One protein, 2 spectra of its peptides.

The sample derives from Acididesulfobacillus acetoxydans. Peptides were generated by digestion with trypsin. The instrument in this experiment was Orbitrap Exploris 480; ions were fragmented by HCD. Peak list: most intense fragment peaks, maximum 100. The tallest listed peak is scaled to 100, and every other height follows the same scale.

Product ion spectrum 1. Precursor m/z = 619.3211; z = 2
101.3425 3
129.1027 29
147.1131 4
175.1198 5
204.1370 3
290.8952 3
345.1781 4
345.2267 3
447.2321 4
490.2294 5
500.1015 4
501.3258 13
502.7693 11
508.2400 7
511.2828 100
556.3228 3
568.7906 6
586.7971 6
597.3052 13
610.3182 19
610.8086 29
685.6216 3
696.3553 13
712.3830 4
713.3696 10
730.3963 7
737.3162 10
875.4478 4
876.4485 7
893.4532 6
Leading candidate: TDKYGGDLRGR
Confidence in the match: 0.99
What each peak is: 175.1198 = y1, 345.1781 = b3, 447.2321 = y8(2+), 490.2294 = b4-H2O, 501.3258 = y4, 502.7693 = y9-NH3(2+), 508.2400 = b4, 511.2828 = y9(2+), 568.7906 = y10(2+), 610.3182 = p-H2O(2+), 610.8086 = p-NH3(2+), 712.3830 = y7-H2O, 713.3696 = y7-NH3, 730.3963 = y7, 737.3162 = b7, 875.4478 = y8-H2O, 876.4485 = y8-NH3, 893.4532 = y8

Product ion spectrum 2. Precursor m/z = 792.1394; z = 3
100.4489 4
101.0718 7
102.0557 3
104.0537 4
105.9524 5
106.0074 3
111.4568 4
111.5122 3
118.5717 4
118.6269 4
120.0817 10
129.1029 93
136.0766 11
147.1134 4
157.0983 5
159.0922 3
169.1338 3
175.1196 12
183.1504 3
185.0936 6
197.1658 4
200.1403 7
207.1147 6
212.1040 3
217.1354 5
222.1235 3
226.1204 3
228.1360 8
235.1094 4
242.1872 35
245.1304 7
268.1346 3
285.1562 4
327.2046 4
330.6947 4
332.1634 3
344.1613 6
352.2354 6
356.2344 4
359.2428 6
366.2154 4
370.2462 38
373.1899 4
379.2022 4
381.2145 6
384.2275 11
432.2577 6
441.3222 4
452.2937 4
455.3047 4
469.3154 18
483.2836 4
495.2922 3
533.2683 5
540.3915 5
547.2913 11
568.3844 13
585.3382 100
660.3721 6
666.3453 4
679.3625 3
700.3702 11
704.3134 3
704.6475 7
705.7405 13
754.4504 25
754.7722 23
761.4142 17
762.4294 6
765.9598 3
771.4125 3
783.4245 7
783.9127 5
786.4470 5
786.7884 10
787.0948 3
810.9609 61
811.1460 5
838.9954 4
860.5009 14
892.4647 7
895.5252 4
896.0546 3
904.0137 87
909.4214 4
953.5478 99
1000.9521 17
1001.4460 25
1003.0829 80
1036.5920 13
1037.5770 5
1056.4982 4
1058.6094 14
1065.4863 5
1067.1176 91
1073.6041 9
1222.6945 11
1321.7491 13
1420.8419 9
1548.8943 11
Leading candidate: LKQVVSVPVIVAGRLDDPELAR
Confidence in the match: 0.99
What each peak is: 101.0718 = imm(Q), 102.0557 = imm(E), 175.1196 = y1, 200.1403 = int. QV-CO, 228.1360 = int. QV, 242.1872 = b2, 327.2046 = int. QVV, 352.2354 = b3-H2O, 359.2428 = y3, 370.2462 = b3, 441.3222 = a4, 452.2937 = b4-NH3, 469.3154 = b4, 540.3915 = a5, 568.3844 = b5, 585.3382 = y5, 700.3702 = y6, 762.4294 = y14(2+), 810.9609 = y15(2+), 860.5009 = y16(2+), 895.5252 = b17(2+), 904.0137 = y17(2+), 953.5478 = y18(2+), 1003.0829 = y19(2+), 1058.6094 = y20-NH3(2+), 1067.1176 = y20(2+)

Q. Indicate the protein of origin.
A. NADH oxidase (DEACI_0915, A0A8S0VW01).

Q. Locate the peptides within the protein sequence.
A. TDKYGGDLRGR (192-202), LKQVVSVPVIVAGRLDDPELAR (302-323).

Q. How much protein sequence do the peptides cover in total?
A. 33 of 665 amino acid residues (5%).